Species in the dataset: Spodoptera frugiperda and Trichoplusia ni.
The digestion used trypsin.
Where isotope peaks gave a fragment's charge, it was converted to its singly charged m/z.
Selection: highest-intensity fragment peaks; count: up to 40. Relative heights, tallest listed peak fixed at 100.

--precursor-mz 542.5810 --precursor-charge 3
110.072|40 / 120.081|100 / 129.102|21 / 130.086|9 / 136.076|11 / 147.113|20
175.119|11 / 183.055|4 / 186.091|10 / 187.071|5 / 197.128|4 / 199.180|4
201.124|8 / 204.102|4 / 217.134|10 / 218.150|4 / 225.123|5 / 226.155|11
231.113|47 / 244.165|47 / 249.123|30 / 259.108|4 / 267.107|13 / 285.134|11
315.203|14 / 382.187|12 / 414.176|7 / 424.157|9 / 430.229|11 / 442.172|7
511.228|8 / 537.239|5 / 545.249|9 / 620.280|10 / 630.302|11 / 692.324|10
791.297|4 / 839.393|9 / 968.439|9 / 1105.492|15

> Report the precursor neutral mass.
It is 1624.721 Da, since (m/z − 1.00728) × 3 gives that value.

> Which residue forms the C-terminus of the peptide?
That is lysine (K).

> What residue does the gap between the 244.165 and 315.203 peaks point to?
They sit 71.038 apart, and that matches alanine (A) (residue mass 71.037).

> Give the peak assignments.
110.072 H immonium; 120.081 F immonium; 129.102 y1-H2O; 130.086 y1-NH3; 147.113 y1; 187.071 internal DA; 226.155 y2-H2O; 244.165 y2; 249.123 a2; 259.108 b2-H2O; 267.107 internal HE; 285.134 internal FH; 315.203 y3; 382.187 internal PFH; 414.176 internal FHE; 430.229 y4; 511.228 internal PFHE; 692.324 y6; 839.393 y7; 968.439 y8; 1105.492 y9

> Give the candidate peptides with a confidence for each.
EFPFHEFFDDAPK, high, 99%

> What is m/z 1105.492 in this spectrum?
The ion y9 accounts for m/z 1105.492: the last 9 residues (HEFFDDAPK), charge 1+.

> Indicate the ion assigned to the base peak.
m/z 120.081 corresponds to F immonium, i.e. the immonium ion of phenylalanine.

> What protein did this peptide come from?
RNA helicase aquarius (LOC118275815, A0A9R0EUE9, Spodoptera frugiperda), residues 962 to 974 (shared; other genes: 1).

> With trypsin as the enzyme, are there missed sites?
Count: 0.